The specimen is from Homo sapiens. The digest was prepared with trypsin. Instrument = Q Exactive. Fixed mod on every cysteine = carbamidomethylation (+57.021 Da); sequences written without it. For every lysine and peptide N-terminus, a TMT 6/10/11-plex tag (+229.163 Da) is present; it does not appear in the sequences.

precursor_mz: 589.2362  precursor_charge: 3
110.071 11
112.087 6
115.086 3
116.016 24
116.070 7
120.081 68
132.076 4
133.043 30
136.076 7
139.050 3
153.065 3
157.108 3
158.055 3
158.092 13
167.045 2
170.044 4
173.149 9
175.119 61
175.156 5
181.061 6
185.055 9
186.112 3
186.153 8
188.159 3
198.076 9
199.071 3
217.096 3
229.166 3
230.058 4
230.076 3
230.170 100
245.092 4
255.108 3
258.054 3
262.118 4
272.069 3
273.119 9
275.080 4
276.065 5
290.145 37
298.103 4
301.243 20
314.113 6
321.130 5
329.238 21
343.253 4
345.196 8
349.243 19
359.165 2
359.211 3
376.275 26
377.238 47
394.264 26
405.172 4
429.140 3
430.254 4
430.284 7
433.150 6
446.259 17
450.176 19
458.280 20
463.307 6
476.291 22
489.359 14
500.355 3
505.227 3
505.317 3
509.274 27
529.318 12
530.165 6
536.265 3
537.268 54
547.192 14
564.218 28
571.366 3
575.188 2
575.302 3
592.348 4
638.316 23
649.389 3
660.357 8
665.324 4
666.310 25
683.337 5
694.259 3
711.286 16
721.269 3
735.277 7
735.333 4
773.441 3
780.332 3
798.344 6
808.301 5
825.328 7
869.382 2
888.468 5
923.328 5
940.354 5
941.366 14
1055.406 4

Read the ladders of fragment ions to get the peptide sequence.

For precursor m/z 589.2362 and charge 3+: neutral mass 1764.687 Da.

From the C-terminus, the y series, with water plus one proton (19.018) as its origin:
y1 175.119: +156.101 = R
y2 290.145: +115.026 = D
y3 450.176: +160.031 = C(+57.02)
y4 564.218: +114.042 = N
y5 711.286: +147.068 = F
y6 825.328: +114.042 = N
y7 940.354: +115.026 = D
Gap from the last y ion to MH+: 825.34 = a gap, not read here

b ladder (N-terminus first), start = proton (1.007):
b1 377.238: +376.231 = F with the terminal +229.16
b2 537.268: +160.030 = C(+57.02)
b3 666.310: +129.042 = E
b5 941.366: +275.056 = a mass that would fit C(+57.02) + D
b6 1055.406: +114.040 = N

Joining the ladders at b 666.310 and y 940.354: 160.04 = C(+57.02)

The match is the peptide FCECDNFNCDR. Its calculated mass is 1764.686 Da.

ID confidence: almost certain
What each peak is:
230.170  tag ion
120.081  Imm-F
175.119  y1
537.268  b2
377.238  b1
290.145  y2
133.043  Imm-C(cam)
564.218  y4
509.274  a2
666.310  b3
638.316  a3
349.243  a1
450.176  y3
711.286  y5
547.192  y4-NH3
941.366  b5
158.092  y1-NH3
273.119  y2-NH3
825.328  y6
112.087  Imm-R-NH3
433.150  y3-NH3
923.328  y7-NH3
940.354  y7
276.065  int. CD
808.301  y6-NH3
275.080  int. NC
262.118  int. NF
1055.406  b6
694.259  y5-NH3
230.076  int. DN
157.108  y1-H2O